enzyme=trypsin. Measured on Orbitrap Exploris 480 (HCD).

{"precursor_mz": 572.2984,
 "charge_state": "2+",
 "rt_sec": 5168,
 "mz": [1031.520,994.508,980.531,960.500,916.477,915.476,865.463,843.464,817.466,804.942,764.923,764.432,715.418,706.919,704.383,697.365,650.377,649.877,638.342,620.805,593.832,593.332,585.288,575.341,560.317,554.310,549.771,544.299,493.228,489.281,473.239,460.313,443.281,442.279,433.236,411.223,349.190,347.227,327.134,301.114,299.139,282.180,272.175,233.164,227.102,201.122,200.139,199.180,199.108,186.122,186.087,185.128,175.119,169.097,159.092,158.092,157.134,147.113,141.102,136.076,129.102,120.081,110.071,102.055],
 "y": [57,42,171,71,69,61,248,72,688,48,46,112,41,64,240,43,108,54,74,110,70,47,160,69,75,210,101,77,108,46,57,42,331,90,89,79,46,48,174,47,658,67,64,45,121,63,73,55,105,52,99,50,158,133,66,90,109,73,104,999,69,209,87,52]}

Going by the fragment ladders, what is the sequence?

A neutral mass of 1142.582 Da follows from the precursor at m/z 572.2984 with charge 2+.

y fragments, read from the C-terminus, starting with one water and one proton (19.018):
y1 147.113: +128.095 = K
y3 347.227: +200.114 = a gap that fits L/I + S, or T + V (order open)
y4 460.313: +113.086 = L/I
y5 575.341: +115.028 = D
y6 704.383: +129.042 = E
y7 817.466: +113.083 = L/I
y8 980.531: +163.065 = Y
Mass difference, last y ion to MH+: 163.06 = Y

Combined: YYLEDL[200.114]K. These steps give only the mass of each gap. Any L could be I.

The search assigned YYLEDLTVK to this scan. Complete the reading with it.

TV accounts for the 200.114 gap (calc. 200.116).
Whole peptide: calculated 1142.586 Da, measured 1142.582.

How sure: 98%
Assigned peaks: 102.055 [imm E] | 129.102 [y1-H2O] | 136.076 [imm Y] | 147.113 [y1] | 201.122 [TV internal] | 299.139 [a2] | 327.134 [b2] | 347.227 [y3] | 460.313 [y4] | 575.341 [y5] | 704.383 [y6] | 817.466 [y7] | 980.531 [y8]
Likely co-fragmented peptide: NVGHEPHVDLAALPEPALEPAHAGSGIR (5+, m/z 571.70): 175.119 [y1] | 489.281 [y5] | 560.317 [y6] | 865.463 [y9] | 994.508 [y10]